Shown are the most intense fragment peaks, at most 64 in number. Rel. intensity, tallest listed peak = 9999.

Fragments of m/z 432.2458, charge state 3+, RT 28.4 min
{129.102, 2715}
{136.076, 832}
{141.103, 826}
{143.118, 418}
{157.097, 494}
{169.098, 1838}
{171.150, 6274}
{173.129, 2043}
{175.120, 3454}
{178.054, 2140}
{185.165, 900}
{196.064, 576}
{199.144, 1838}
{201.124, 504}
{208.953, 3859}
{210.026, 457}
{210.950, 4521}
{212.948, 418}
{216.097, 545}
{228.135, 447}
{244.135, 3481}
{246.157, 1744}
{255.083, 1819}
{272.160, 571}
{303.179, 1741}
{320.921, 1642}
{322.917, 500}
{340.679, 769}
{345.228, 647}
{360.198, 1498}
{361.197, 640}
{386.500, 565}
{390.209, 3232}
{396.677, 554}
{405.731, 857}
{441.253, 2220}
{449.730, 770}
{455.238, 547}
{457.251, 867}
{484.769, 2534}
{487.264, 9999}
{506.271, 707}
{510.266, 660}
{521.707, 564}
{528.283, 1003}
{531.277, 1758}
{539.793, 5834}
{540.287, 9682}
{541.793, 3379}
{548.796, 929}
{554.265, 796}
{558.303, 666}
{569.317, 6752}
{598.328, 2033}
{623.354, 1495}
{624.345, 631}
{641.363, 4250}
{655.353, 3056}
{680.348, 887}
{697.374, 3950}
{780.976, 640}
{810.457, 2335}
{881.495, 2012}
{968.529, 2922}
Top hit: VVQSAIQHSVAR (0.99)
Modified residues: none; Monoisotopic mass: 1293.7153 Da; Share of listed intensity explained: 46%; Backbone bonds with an ion: 10 of 11; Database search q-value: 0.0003; Order taken from the database: H8-S9
Fragment annotation: a2 at 171.150, y1 at 175.120, b2 at 199.144, int(QS) at 216.097, int(VQ) at 228.135, y2 at 246.157, int(SAI) at 272.160, y6-NH3 2+ at 340.679, y3 at 345.228, y7 2+ at 405.731, y8 2+ at 441.253, y9 2+ at 484.769, y10-H2O 2+ at 539.793, y10-NH3 2+ at 540.287, y10 2+ at 548.796, y5 at 569.317, y11 2+ at 598.328, y6-NH3 at 680.348, y6 at 697.374, y7 at 810.457, y8 at 881.495, y9 at 968.529

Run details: Protease used: trypsin. Measured on Q Exactive (HCD).